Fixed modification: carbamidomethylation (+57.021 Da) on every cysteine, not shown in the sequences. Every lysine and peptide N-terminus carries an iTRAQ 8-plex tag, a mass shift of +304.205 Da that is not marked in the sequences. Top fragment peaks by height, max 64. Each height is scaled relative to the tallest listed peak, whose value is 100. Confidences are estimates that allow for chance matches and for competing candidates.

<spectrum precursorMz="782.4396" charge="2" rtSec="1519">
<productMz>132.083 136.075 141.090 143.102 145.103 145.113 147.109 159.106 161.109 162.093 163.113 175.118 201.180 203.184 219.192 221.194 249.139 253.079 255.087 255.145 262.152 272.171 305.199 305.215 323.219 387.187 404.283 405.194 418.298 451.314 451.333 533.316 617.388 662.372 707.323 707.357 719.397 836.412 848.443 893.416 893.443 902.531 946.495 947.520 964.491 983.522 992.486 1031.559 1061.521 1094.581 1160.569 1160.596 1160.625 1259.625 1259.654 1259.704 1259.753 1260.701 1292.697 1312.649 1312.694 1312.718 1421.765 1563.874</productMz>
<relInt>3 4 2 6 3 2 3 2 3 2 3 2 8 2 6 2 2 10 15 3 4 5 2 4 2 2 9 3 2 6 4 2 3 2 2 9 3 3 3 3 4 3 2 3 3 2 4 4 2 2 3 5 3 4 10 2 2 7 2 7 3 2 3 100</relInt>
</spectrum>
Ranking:
  VEEGEVFVVPR	0.90
Modifications: only the fixed ones
Chemical formula: C64[13C]7H114N17[15N]O21
Calculated mass: 1562.8611 Da
Intensity explained: 46%
Measured neutral mass: 1562.865 Da
Peak assignments:
mz,ion
175.12,y1
255.15,y2-NH3
272.17,y2
305.22,cleaved tag
404.28,b1
533.32,b2
617.39,y5
662.37,b3
719.40,b4
848.44,b5
902.53,y8
947.52,b6
1031.56,y9
1094.58,b7
1160.60,y10
1292.70,b9
1563.87,precursor

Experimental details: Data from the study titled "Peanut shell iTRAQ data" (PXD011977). The sample analysed here came from Arachis hypogaea. Experimental condition: run type: fraction series; material: shell; extract: high-pH reversed-phase peptide fraction; itraq channels: mixed treatment conditions. Proteolysis: trypsin. Data acquired on TripleTOF 5600.